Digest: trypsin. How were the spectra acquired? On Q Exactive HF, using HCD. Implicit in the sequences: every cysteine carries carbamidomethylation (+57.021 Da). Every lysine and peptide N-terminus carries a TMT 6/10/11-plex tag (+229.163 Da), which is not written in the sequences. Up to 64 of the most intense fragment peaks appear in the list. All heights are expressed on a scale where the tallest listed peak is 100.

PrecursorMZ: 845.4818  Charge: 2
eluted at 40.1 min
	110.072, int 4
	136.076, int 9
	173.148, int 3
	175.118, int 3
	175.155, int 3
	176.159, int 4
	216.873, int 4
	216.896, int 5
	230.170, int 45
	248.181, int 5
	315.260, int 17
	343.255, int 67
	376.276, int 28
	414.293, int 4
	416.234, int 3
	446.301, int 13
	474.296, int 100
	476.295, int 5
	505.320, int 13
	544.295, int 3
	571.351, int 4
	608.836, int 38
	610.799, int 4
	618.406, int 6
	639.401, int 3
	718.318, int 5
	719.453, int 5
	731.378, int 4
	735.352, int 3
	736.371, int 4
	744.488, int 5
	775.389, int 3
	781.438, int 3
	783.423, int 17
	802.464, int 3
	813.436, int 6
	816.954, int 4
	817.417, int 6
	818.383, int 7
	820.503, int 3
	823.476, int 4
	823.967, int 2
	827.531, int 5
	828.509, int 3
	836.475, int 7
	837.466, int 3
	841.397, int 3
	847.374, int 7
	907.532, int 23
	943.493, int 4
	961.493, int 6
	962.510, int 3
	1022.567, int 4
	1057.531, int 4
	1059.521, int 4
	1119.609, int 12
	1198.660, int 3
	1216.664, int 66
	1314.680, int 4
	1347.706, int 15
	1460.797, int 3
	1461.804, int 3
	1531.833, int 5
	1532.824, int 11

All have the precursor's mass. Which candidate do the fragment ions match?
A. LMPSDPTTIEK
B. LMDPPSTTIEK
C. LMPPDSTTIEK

Answer: C

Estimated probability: 99%
Matched peaks:
230.17: intact tag
315.26: a1
343.26: b1
376.28: y1
446.30: a2
474.30: b2
505.32: y2
571.35: b3
608.84: y9(2+)
618.41: y3
719.45: y4
783.42: b5
820.50: y5
836.48: p-18(2+)
907.53: y6
1022.57: y7
1119.61: y8
1198.66: y9-18
1216.66: y9
1314.68: b10
1347.71: y10